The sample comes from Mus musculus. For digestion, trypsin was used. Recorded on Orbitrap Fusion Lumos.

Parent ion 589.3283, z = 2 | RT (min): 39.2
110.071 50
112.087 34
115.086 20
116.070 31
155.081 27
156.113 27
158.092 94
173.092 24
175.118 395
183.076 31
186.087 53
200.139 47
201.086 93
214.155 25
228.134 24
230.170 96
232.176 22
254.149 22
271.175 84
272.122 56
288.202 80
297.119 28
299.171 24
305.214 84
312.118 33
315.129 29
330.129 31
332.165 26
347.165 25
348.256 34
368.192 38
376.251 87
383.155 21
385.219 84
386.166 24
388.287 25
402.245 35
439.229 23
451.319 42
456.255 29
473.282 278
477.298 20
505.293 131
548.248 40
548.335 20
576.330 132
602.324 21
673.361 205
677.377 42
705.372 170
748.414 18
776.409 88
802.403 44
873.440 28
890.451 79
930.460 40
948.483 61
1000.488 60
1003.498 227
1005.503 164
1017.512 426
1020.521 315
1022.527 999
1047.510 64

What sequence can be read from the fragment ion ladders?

With m/z 589.3283 and charge 2+, the precursor has a neutral mass of 1176.642 Da.

y-ion ladder, read starting at the C-terminus, from H2O plus a proton (19.018):
y1 175.118: +156.100 = R
y2 288.202: +113.084 = L/I
y3 402.245: +114.043 = N
y4 473.282: +71.037 = A
y5 602.324: +129.042 = E
y6 673.361: +71.037 = A
y7 802.403: +129.042 = E
Remaining mass between the last y ion and MH+: 375.25 = A with the terminal +304.21

Beginning at a proton (1.007), read the b ions from the N-terminus:
b1 376.251: +375.244 = A with the terminal +304.21
b2 505.293: +129.042 = E
b3 576.330: +71.037 = A
b4 705.372: +129.042 = E
b5 776.409: +71.037 = A
b6 890.451: +114.042 = N
From the last b ion up to MH+ less water: 269.19 = a gap that fits L/I + R (order open)

With a calculated mass of 1176.642 Da, (tmtpro)-AEAEANLR is the matched peptide. The ladders do not distinguish L from I.

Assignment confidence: 0.99
Assigned peaks: 112.087 -> imm(R-NH3), 158.092 -> y(1)-NH3, 175.118 -> y(1), 271.175 -> y(2)-NH3, 272.122 -> internal-AEA, 288.202 -> y(2), 297.119 -> internal-EAN-H2O, 299.171 -> internal-ANL, 305.214 -> cleaved tag, 312.118 -> internal-EAE-H2O, 315.129 -> internal-EAN, 330.129 -> internal-EAE, 348.256 -> a(1), 376.251 -> b(1), 385.219 -> y(3)-NH3, 386.166 -> internal-AEAN, 402.245 -> y(3), 456.255 -> y(4)-NH3, 473.282 -> y(4), 477.298 -> a(2), 505.293 -> b(2), 548.335 -> a(3), 576.330 -> b(3), 602.324 -> y(5), 673.361 -> y(6), 677.377 -> a(4), 705.372 -> b(4), 748.414 -> a(5), 776.409 -> b(5), 802.403 -> y(7), 890.451 -> b(6)